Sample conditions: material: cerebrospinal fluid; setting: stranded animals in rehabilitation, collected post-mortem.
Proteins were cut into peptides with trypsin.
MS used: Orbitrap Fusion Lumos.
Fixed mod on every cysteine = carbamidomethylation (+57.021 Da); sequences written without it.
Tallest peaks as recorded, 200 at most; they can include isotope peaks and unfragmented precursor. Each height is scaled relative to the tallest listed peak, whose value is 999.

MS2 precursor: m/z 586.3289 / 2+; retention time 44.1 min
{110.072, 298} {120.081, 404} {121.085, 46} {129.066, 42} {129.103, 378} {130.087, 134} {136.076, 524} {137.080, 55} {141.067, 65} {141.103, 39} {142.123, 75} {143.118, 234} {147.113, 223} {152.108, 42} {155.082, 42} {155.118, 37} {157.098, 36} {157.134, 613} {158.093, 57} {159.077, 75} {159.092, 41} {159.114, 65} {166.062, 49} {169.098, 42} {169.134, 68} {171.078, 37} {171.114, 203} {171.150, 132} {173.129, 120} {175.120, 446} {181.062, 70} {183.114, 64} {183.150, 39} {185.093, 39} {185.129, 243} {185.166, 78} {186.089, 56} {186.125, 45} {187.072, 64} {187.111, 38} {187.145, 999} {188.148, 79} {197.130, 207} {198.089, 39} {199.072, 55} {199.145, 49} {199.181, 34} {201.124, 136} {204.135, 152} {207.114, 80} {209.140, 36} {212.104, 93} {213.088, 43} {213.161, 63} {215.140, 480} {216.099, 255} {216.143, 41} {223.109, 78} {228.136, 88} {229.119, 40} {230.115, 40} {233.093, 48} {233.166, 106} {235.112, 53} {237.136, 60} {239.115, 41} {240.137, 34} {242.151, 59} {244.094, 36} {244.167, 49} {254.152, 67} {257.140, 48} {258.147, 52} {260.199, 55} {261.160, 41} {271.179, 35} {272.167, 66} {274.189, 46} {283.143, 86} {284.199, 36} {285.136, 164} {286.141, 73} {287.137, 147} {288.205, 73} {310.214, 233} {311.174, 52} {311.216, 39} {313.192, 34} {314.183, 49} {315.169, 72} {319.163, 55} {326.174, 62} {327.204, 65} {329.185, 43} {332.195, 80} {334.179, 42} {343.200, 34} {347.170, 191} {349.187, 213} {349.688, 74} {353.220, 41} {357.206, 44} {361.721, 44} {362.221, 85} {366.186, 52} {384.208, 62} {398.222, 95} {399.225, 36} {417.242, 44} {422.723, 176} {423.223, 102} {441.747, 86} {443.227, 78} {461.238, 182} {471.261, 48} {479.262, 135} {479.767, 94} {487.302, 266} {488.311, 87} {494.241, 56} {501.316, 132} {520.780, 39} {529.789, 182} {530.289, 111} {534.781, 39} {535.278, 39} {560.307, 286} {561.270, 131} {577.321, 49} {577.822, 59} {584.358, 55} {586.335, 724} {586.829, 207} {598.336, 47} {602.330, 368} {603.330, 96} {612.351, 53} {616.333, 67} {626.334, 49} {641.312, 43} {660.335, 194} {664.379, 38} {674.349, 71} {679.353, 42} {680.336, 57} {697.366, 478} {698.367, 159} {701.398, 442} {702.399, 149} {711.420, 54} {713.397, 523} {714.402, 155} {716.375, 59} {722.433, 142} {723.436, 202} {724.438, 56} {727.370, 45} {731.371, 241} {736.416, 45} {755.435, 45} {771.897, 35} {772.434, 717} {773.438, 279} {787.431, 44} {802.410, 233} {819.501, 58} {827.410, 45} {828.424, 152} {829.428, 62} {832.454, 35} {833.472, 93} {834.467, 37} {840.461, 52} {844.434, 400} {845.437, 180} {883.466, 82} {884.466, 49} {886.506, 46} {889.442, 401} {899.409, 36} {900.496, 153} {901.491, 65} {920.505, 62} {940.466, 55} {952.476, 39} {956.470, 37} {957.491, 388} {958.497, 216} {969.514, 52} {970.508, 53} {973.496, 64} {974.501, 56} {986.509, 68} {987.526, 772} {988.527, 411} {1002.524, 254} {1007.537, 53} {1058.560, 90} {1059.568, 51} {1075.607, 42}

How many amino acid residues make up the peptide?
Peptide length = 10 residues.

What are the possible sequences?
1. LTLFHVEQGK (confidence 0.99)

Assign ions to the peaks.
110.07 = imm. H; 120.08 = imm. F; 121.09 = imm. F iso1; 129.10 = y1-18; 130.09 = y1-17; 147.11 = y1; 186.13 = y2-18; 187.11 = y2-17; 187.15 = a2; 188.15 = a2 iso1; 197.13 = b2-18; 204.14 = y2; 215.14 = b2; 216.14 = b2 iso1; 310.21 = b3-18; 311.22 = b3-18 iso1; 314.18 = y3-18; 315.17 = y3-17; 332.20 = y3; 349.19 = y6^2+; 349.69 = y6^2+ iso1; 384.21 = internal FHV; 398.22 = internal LFH; 399.23 = internal LFH iso1; 422.72 = y7^2+; 423.22 = y7^2+ iso1; 443.23 = y4-18; 461.24 = y4; 479.26 = y8^2+; 479.77 = y8^2+ iso1; 494.24 = internal HVEQ; 520.78 = y9-18^2+; 529.79 = y9^2+; 530.29 = y9^2+ iso1; 560.31 = y5; 577.32 = precursor-18^2+; 577.82 = precursor-17^2+; 584.36 = a5; 612.35 = b5; 679.35 = y6-18; 680.34 = y6-17; 697.37 = y6; 698.37 = y6 iso1; 711.42 = b6; 827.41 = y7-17; 840.46 = b7; 844.43 = y7; 845.44 = y7 iso1; 1007.54 = b9-18; 1058.56 = y9; 1059.57 = y9 iso1

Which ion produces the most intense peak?
The m/z 187.145 peak is a2, meaning the first 2 residues (LT), charge 1+, minus CO.

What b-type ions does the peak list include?
b2, b5, b6 and b7.

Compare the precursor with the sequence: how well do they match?
Expected m/z 586.3271; deviation +3.0 ppm.